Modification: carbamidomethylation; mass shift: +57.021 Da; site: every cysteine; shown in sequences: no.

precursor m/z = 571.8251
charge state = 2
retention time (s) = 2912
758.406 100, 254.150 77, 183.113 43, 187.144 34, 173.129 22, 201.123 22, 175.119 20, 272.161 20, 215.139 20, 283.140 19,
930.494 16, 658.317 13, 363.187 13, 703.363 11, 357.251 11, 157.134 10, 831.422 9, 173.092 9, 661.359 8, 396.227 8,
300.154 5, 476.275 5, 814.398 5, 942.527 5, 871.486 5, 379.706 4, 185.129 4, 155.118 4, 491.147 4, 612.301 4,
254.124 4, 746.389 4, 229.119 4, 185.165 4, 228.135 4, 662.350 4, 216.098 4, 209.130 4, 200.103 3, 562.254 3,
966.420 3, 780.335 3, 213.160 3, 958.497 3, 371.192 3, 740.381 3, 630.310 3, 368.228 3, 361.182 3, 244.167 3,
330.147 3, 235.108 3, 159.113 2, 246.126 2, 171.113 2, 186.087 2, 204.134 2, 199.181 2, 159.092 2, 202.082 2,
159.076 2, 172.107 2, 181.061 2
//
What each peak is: [(363.187, "y3"), (476.275, "y4"), (661.359, "y6"), (758.406, "y7"), (379.706, "y7(2+)"), (871.486, "y8"), (942.527, "y9"), (201.123, "b2"), (272.161, "b3"), (371.192, "y7-NH3(2+)"), (183.113, "b2-H2O"), (254.150, "b3-H2O"), (173.129, "a2"), (244.167, "a3"), (157.134, "AL-CO internal"), (173.092, "TA internal"), (185.129, "AL internal"), (186.087, "GQ internal"), (283.140, "PGQ internal"), (396.227, "LPGQ internal"), (612.301, "PGQISE internal")]
Possible sequences:
1) VTALPGQISEK - 0.99
Formula: C50H87N13O17; Calculated monoisotopic mass: 1141.6343 Da; Bond coverage: 6 of 10; Protein match: Uncharacterized protein (FCP_1, B8CGD3)

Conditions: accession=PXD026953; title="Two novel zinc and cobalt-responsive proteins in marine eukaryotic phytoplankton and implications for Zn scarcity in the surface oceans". Sample details: organism: Thalassiosira pseudonana; strain: CCMP1335; material: whole cells; treatment: cobalt added (no zinc); time: log phase; medium: EDTA-buffered trace metal seawater medium. The sample was digested using trypsin. Recorded on Q Exactive.